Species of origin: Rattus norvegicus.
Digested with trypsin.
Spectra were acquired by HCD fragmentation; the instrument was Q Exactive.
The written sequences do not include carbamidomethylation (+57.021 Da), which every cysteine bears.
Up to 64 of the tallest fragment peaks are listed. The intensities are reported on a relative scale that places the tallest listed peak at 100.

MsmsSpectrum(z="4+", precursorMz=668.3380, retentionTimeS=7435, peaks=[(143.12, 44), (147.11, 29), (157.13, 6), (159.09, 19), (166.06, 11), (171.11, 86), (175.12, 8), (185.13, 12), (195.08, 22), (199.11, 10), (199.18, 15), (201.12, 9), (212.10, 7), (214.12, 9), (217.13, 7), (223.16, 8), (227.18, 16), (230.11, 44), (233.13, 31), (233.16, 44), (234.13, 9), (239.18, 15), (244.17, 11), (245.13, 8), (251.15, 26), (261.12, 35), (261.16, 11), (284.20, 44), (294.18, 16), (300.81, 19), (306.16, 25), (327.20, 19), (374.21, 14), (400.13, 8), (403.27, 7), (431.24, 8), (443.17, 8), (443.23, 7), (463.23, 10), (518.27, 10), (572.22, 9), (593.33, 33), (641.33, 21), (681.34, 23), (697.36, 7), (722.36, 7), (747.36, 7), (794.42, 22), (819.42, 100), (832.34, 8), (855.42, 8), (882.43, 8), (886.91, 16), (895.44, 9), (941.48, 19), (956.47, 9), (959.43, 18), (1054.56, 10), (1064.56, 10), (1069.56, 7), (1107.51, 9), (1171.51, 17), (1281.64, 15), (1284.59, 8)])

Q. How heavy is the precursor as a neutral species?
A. Neutral mass = 4 × (m/z − 1.00728) = 2669.323 Da.

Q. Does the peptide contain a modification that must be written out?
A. Yes. Modification list: oxidation on M11.

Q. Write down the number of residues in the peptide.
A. Peptide length = 23 residues.

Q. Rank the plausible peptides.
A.
#1 VALFPYLSVHM[Oxidation]DPDIHPEPTTFK	0.99

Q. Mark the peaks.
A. {"143.12": "a2", "147.11": "y1", "171.11": "b2", "284.20": "b3", "294.18": "y2", "374.21": "int PYL", "400.13": "int HM[Oxidation]D", "463.23": "int PDIH", "593.33": "y5", "641.33": "y11^2", "697.36": "int PYLSVH", "722.36": "y6", "747.36": "y19^3", "819.42": "y7", "956.47": "y8", "1069.56": "y9", "1281.64": "y11"}

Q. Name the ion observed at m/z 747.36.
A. It is y19^3 at m/z 747.36: the last 19 residues (PYLSVHMDPDIHPEPTTFK), charge 3+.